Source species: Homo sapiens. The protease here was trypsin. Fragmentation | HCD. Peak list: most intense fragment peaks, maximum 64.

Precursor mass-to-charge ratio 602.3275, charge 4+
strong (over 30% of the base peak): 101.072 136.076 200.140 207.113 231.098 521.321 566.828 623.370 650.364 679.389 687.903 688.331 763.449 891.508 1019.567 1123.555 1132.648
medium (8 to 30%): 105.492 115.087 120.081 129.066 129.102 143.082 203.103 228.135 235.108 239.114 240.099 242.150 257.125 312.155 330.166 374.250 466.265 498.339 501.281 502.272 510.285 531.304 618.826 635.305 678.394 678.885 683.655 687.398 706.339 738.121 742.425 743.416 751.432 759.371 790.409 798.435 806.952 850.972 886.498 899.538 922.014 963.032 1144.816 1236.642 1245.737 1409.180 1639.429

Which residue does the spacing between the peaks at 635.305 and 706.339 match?
The difference is 71.034, which corresponds to alanine (A), residue mass 71.037.

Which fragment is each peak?
y3: 374.250
y4: 521.321
y5: 650.364
y6: 763.449
y7: 891.508
y8: 1019.567
y8(2+): 510.285
y9: 1132.648
y9(2+): 566.828
y10: 1245.737
y10(2+): 623.370
y11(2+): 687.398
y12(2+): 751.432
y14(2+): 850.972
y15(2+): 886.498
y16(2+): 922.014
b2: 235.108
b6: 635.305
b7: 706.339
y1-H2O: 129.102
y11-H2O(2+): 678.394
y11-NH3(2+): 678.885
y12-H2O(2+): 742.425
y13-NH3(2+): 806.952
y17-NH3(2+): 963.032
b7-H2O: 688.331
b8-H2O: 759.371
a2: 207.113
internal AA-CO: 115.087
internal AA: 143.082
internal TE-CO: 203.103
internal TE: 231.098
internal QL: 242.150
internal QQ: 257.125
internal TEV-H2O: 312.155
internal TEV: 330.166
immonium Q: 101.072
immonium F: 120.081
immonium Y: 136.076

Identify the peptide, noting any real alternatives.
AYTEVAAAQQQLLQQLEFARK
Confidence: 0.99
Other contenders: -